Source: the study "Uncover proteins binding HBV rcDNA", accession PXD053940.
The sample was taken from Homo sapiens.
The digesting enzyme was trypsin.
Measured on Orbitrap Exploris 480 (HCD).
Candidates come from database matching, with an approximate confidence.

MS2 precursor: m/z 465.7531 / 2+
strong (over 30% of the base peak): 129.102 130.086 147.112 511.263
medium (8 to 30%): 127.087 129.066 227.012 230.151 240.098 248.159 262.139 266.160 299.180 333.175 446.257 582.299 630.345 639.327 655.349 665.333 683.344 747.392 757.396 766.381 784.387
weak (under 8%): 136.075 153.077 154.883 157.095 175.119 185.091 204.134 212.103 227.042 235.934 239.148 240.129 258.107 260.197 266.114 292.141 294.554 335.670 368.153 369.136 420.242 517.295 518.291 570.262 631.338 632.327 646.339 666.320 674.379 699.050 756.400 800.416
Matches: {"[Carbamyl]-VRPDATTK": "high"}
Molecular formula: C38H67N13O14
Error: -1.5 ppm
Intensity explained: 60%
Bonds covered: 5 of 7
Taxon: Homo sapiens
Residues the ladder does not order: V1-R2, P3-D4
Marked peaks: y1 +K at 147.112 | y2 +T at 248.159 | y4 +AT at 420.242 | y6 +PD at 632.327 | b2 +[Carbamyl]-VR at 299.180 | b4 +PD at 511.263 | b5 +A at 582.299 | b6 +T at 683.344 | b7 +T at 784.387 | y1-H2O at 129.102 | y1-NH3 at 130.086 | y2-H2O at 230.151 | b6-H2O at 665.333 | b6-NH3 at 666.320 | b6-H2O^2 at 333.175 | b7-H2O at 766.381 | a6 at 655.349 | a7 at 756.400